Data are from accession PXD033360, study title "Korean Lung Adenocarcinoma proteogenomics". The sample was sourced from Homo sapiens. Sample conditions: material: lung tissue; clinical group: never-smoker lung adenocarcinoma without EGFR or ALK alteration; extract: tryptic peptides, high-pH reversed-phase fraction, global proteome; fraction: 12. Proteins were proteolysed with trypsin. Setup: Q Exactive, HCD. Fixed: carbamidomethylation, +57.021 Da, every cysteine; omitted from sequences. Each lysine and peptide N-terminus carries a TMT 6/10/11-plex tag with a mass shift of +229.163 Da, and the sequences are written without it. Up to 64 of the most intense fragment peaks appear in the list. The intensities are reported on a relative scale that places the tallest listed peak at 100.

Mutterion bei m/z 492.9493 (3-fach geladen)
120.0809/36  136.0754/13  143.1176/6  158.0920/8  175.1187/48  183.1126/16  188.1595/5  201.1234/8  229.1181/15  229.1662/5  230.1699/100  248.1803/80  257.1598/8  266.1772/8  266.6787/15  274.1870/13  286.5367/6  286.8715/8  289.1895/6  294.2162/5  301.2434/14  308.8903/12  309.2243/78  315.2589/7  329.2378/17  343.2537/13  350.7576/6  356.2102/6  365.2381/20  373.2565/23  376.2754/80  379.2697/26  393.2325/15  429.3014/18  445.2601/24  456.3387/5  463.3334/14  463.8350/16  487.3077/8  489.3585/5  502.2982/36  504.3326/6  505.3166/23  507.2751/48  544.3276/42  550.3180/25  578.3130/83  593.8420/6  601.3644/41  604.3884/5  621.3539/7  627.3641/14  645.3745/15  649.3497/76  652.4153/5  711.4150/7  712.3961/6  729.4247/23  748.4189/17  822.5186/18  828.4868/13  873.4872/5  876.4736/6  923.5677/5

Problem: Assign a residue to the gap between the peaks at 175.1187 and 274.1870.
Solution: The residue matching the gap of 99.0683 is valine (V), residue mass 99.0684.

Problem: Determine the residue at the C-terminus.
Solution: That is arginine (R).

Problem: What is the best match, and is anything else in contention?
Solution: {"YNAAVQVEVVR": "very high"}

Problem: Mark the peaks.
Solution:
175.1187 y1
274.1870 y2
373.2565 y3
502.2982 y4
601.3644 y5
729.4247 y6
828.4868 y7
393.2325 b1
507.2751 b2
578.3130 b3
649.3497 b4
748.4189 b5
876.4736 b6
158.0920 y1-NH3
257.1598 y2-NH3
711.4150 y6-H2O
712.3961 y6-NH3
356.2102 y6-H2O++
365.2381 a1
550.3180 a3
621.3539 a4
136.0754 Imm-Y
230.1699 intact tag

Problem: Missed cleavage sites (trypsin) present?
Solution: The peptide contains none.

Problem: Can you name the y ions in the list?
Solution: y1, y2, y3, y4, y5, y6 and y7.